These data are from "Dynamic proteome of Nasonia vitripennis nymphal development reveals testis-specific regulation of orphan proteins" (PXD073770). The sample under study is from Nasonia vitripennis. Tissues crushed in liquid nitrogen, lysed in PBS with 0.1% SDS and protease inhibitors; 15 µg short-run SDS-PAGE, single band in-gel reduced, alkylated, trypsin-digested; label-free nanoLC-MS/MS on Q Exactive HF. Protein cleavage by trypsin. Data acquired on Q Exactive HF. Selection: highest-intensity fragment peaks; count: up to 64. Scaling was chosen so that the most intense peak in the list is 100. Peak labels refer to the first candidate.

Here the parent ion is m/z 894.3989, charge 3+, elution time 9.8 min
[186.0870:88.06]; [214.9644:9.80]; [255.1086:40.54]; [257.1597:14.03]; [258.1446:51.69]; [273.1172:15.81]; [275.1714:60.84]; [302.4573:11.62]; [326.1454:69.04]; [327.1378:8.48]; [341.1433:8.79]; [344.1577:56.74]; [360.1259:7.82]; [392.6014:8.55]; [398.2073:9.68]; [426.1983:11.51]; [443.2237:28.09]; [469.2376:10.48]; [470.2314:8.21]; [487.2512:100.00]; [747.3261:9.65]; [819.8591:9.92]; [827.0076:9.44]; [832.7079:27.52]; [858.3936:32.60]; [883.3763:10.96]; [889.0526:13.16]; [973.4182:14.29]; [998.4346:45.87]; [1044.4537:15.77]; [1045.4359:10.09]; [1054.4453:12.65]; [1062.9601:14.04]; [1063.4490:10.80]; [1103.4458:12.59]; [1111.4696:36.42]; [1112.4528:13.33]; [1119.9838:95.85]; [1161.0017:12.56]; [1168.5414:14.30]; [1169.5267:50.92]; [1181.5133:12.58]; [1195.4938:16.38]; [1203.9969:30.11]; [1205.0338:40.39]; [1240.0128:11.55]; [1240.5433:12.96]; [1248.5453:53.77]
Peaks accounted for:
487.2512 → y(4)
1119.9838 → y(19)^2+
186.0870 → b(2)
326.1454 → b(4)-18
275.1714 → y(2)
344.1577 → b(4)
1248.5453 → y(22)^2+
258.1446 → y(2)-17
1169.5267 → y(20)^2+
998.4346 → y(17)^2+
255.1086 → b(3)-18
1205.0338 → y(21)^2+
1111.4696 → b(11)-18
858.3936 → y(7)
1203.9969 → b(22)^2+
443.2237 → b(5)
832.7079 → y(22)^3+
1195.4938 → b(22)-17^2+
273.1172 → b(3)
1044.4537 → y(9)
973.4182 → y(8)
1062.9601 → y(18)^2+
257.1597 → y(2)-18
1112.4528 → b(11)-17
1240.5433 → b(12)-17
1054.4453 → y(18)-17^2+
1181.5133 → y(10)
1161.0017 → y(20)-17^2+
426.1983 → b(5)-17
469.2376 → y(4)-18
341.1433 → internal-QPD
470.2314 → y(4)-17
Proposed peptide: NASAVNESNQNKENHADNEQPDQK, confident
Modified residues: none; Molecular formula: C105H165N37O46; Monoisotopic mass: 2680.1709 Da; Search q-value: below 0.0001; From protein: RRM domain-containing protein (A0A7M7Q1L4); Position in protein: 547-570; Precursor neutral mass: 2680.175 Da; Order taken from the database: N1-A2, S8-N14, N18-Q20, P21-D22, Q23-K24